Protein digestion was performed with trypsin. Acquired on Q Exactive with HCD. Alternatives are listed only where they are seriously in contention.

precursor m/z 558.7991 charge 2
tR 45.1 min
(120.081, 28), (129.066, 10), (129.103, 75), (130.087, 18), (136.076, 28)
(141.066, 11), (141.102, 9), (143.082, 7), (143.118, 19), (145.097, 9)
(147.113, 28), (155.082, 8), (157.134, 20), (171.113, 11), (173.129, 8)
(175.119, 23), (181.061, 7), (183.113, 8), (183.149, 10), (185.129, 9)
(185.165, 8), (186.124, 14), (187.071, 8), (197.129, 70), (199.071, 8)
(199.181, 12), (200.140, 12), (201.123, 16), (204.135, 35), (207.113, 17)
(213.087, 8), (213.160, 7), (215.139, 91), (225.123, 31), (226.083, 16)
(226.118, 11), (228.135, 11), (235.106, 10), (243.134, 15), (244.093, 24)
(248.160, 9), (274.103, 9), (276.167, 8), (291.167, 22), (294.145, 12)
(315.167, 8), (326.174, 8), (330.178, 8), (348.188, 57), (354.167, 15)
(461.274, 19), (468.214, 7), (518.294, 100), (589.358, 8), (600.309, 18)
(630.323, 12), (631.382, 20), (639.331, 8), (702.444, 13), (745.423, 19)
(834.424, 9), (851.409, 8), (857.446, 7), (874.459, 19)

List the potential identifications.
ELENIGLGSGK [99%]

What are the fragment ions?
y1	147.113
y2	204.135
y3	291.167
y4	348.188
y5	461.274
y6	518.294
y7	631.382
y8	745.423
y9	874.459
b2	243.134
y1-H2O	129.103
y1-NH3	130.087
y2-H2O	186.124
y4-H2O	330.178
b2-H2O	225.123
b3-H2O	354.167
b4-H2O	468.214
a2	215.139
int IG-CO	143.118
int IG	171.113
int NI-CO	200.140
int EN-H2O	226.083
int NI	228.135
int EN	244.093
int GLGS	315.167

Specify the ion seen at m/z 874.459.
m/z 874.459: y9, the last 9 residues (ENIGLGSGK), charge 1+.

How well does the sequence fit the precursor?
With a calculated m/z of 558.7984, the error comes to +1.2 ppm.

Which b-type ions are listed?
b2.